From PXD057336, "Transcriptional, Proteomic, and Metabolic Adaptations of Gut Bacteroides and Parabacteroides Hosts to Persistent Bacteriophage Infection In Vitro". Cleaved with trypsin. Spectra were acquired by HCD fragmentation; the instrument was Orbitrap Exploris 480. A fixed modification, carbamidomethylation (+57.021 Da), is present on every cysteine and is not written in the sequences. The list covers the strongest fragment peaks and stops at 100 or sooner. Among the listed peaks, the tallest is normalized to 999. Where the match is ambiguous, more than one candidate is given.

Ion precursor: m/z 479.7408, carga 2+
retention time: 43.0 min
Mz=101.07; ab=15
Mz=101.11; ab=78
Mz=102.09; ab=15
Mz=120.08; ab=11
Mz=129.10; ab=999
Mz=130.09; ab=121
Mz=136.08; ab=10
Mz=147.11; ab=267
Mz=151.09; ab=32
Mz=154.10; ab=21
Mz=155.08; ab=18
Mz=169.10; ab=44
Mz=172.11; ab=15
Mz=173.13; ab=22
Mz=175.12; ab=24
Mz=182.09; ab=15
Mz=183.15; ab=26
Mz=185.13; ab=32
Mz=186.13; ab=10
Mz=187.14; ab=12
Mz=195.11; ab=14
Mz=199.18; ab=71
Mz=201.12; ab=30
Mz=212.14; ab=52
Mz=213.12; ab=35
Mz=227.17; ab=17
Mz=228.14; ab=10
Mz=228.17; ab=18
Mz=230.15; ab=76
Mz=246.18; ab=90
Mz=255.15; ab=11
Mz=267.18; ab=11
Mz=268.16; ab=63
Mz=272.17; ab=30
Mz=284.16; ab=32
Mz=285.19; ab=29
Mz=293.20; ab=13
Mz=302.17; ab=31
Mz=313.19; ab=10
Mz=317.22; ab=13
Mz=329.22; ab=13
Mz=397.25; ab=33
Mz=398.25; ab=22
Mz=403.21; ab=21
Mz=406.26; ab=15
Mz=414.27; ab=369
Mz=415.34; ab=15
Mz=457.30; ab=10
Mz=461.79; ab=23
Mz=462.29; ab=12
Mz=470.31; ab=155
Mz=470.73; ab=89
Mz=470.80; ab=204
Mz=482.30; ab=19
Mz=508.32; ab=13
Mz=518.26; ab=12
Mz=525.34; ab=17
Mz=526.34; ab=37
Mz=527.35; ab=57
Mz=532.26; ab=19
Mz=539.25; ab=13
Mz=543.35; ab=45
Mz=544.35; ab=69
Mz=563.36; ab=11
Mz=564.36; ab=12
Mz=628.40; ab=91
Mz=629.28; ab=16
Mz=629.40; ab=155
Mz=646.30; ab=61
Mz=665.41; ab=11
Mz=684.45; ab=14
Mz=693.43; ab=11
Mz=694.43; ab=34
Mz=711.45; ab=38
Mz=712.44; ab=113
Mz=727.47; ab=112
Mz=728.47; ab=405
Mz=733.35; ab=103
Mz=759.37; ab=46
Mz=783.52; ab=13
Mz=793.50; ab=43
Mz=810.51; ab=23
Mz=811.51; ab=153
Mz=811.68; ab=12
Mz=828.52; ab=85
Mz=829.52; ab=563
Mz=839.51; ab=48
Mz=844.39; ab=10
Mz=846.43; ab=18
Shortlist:
  QALNEMPR (high)
PTMs: none; Formula: C39H67N13O13S; Precursor error: -3.3 ppm; Share of listed intensity explained: 7%; Backbone bonds with an ion: 6 of 7; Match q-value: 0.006; Residues whose order the peaks leave open: Q1-A2
What each peak is:
175.12	y_1 +R
272.17	y_2 +P
403.21	y_3 +M
532.26	y_4 +E
646.30	y_5 +N
759.37	y_6 +L
255.15	y_2-NH3
629.28	y_5-NH3
182.09	b_2-H2O
539.25	b_5-NH3
101.07	a_1
172.11	a_2
285.19	a_3
470.73	precursor-H2O++
Likely interfering peptide: KTVTIPAVK, charge 2, m/z 478.81; its peaks: y_1 147.11, b_2 230.15, y_2 246.18, y_3 317.22, b_3 329.22, y_4 414.27, y_5 527.35, b_5 543.35, y_6 628.40, y_7 727.47, b_8 810.51, y_8 828.52